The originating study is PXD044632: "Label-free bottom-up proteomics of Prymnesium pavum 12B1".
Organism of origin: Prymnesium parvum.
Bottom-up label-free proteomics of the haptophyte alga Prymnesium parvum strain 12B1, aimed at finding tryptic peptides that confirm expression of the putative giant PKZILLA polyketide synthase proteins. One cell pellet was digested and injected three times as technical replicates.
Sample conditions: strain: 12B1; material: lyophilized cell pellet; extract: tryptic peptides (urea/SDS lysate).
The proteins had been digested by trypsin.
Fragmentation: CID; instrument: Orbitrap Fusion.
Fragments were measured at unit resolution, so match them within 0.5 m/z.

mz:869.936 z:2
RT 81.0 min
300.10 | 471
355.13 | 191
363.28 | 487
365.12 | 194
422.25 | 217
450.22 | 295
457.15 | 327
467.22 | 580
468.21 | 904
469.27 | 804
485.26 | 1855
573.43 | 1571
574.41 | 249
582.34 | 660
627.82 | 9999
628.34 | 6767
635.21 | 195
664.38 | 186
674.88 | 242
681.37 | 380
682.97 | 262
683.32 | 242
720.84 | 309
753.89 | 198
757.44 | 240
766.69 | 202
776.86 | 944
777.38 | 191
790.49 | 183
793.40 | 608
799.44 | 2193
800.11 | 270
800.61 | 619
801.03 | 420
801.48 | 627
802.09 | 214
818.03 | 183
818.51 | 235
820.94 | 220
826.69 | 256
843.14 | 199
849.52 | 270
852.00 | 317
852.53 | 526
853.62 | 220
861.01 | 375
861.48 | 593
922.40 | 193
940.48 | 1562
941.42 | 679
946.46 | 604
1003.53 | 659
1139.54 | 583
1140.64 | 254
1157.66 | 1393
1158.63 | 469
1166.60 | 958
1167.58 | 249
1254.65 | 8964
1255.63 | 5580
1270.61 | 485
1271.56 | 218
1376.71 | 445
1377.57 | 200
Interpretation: GEIGQPPGGFPEPITSR
Probability: 0.99
Mods: none | Monoisotopic mass: 1737.8686 Da | Backbone bonds with an ion: 9 of 16 | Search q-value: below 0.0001 | From protein: pyruvate carboxylase (AB1Y20_022075, A0AB34JG84) | Residues: 1003-1019 | Organism: Prymnesium parvum | Order not fixed by the main ion series: G1-E2, G4-Q5, P7-G8, P11-E12, P13-I14, T15-R17
Peak assignments:
y12++	627.82
y12	1254.65
y12 M+1	1255.63
y7	799.44
b5	485.26
y5	573.43
b10	940.48
y11	1157.66
b12	1166.60
y15++	776.86
b5-NH3	468.21
b10 M+1	941.42
b6	582.34
y9	1003.53
b9	793.40
y8	946.46
y11-H2O	1139.54
b5-H2O	467.22
y3	363.28
b3	300.10
y11 M+1	1158.63
b14	1376.71
prec-H2O++	861.01
b12 M+1	1167.58
y5 M+1	574.41
b14 M+1	1377.57
b10-H2O	922.40